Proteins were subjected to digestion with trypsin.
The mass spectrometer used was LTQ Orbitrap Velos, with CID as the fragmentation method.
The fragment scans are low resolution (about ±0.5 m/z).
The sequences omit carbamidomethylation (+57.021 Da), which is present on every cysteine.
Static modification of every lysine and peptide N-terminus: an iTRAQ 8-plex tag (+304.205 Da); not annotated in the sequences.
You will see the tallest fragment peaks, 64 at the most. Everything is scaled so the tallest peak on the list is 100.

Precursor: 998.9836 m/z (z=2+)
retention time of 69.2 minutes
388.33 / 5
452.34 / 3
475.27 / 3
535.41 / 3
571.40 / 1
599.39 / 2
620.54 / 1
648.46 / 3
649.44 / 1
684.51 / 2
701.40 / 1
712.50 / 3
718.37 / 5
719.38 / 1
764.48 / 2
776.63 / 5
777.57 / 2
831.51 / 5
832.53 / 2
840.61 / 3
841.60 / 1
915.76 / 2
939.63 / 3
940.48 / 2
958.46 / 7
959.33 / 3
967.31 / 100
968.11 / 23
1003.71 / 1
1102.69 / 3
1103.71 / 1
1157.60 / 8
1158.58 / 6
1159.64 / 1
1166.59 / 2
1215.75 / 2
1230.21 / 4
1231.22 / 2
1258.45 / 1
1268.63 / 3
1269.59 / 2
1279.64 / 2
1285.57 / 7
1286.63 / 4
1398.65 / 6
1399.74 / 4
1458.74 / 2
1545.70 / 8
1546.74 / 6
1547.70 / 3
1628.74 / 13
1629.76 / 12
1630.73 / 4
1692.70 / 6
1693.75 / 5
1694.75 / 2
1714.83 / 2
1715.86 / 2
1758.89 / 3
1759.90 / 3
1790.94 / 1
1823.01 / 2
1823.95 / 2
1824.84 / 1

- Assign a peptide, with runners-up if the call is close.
  M(+15.99)FLQYYLNEQGDR
Estimated probability: 90%

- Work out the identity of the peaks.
  b1 at 452.34; y4 at 475.27; b2 at 599.39; b3 at 712.50; y6 at 718.37; y6 isotope at 719.38; y7 at 831.51; y7 isotope at 832.53; b4 at 840.61; b4 isotope at 841.60; y9 at 1157.60; y9 isotope at 1158.58; b6 at 1166.59; y10-NH3 at 1268.63; y10-NH3 isotope at 1269.59; b7 at 1279.64; y10 at 1285.57; y10 isotope at 1286.63; y11 at 1398.65; y11 isotope at 1399.74; y12 at 1545.70; y12 isotope at 1546.74; b12 at 1823.01; b12 isotope at 1823.95

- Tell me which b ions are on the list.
  b1, b2, b3, b4, b6, b7 and b12.

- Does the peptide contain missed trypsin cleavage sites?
  The peptide contains none.

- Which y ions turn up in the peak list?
  y4, y6, y7, y9, y10, y11 and y12.

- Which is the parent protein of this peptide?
  H/ACA ribonucleoprotein complex subunit 3 (Nop10, D3ZMP6, Rattus norvegicus), residues 1 to 13 (other genes whose proteins hold it: 1).